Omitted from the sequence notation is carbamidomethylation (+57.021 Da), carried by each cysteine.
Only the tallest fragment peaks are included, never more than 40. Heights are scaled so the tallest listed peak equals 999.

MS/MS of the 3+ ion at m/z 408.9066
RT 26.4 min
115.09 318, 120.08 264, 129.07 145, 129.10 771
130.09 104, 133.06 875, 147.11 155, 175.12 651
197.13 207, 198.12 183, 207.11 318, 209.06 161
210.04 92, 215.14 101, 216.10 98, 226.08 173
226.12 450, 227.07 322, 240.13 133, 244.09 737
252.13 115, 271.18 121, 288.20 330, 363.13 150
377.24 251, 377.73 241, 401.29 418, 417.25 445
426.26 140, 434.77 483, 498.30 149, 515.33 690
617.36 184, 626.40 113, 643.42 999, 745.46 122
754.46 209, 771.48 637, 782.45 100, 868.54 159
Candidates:
- DQLPQKNLLR (confidence 0.99)
PTMs: none
Chemical formula: C53H93N17O16
Error: -0.5 ppm
Explained intensity: 59%
Cleavages seen: 8 of 9
Precursor neutral mass: 1223.698 Da
Identified fragments: 643.42: y5, 244.09: b2, 515.33: y4, 175.12: y1, 771.48: y6, 434.77: y7^2+, 226.12: int. PQ, 401.29: y3, 288.20: y2, 227.07: b2-NH3, 377.73: y6-NH3^2+, 754.46: y6-NH3, 198.12: int. PQ-CO, 226.08: b2-H2O, 868.54: y7, 498.30: y4-NH3, 426.26: y7-NH3^2+, 271.18: y2-NH3, 626.40: y5-NH3, 216.10: a2

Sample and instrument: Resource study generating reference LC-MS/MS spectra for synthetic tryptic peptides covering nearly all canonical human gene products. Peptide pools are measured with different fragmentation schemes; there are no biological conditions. Conditions of this sample: run type: standard. Note that fragmentation was by HCD. The sample consists of synthetic peptides.